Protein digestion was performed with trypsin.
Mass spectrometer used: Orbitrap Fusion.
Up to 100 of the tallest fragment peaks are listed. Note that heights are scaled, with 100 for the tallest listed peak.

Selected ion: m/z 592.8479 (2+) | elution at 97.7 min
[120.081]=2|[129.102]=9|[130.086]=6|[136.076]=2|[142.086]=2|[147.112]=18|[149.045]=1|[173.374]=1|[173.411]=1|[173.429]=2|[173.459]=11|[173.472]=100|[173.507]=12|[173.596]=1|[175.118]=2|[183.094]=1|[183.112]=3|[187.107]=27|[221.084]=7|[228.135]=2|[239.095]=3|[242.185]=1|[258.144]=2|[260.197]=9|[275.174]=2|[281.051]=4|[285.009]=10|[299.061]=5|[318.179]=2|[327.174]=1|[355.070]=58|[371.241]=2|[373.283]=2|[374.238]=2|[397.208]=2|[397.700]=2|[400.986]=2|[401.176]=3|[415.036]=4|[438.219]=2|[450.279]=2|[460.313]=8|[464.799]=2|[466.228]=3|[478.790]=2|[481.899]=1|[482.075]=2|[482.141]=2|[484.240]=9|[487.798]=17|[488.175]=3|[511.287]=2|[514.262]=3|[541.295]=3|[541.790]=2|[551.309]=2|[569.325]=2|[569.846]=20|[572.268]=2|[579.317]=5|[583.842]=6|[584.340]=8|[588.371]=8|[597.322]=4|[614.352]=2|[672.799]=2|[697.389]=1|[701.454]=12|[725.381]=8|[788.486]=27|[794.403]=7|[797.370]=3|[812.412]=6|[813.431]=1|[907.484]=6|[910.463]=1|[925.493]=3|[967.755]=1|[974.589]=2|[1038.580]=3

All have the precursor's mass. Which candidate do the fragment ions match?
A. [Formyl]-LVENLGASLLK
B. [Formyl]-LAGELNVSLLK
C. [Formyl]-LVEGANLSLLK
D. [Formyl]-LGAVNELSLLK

A; [Formyl]-LVENLGASLLK. The b and y ions that match come to 13 for A, 9 for B, 9 for C and 9 for D.

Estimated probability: 90%
Fragment annotation: 147.112 -> y1 +K; 260.197 -> y2 +L; 373.283 -> y3 +L; 460.313 -> y4 +S; 588.371 -> y6 +GA; 701.454 -> y7 +L; 142.086 -> b1 +[Formyl]-L; 484.240 -> b4 +VEN; 597.322 -> b5 +L; 725.381 -> b7 +GA; 812.412 -> b8 +S; 925.493 -> b9 +L; 1038.580 -> b10 +L; 129.102 -> y1-18; 130.086 -> y1-17; 242.185 -> y2-18; 466.228 -> b4-18; 579.317 -> b5-18; 794.403 -> b8-18; 907.484 -> b9-18; 569.325 -> a5; 697.389 -> a7; 583.842 -> parent-18(2+); 584.340 -> parent-17(2+)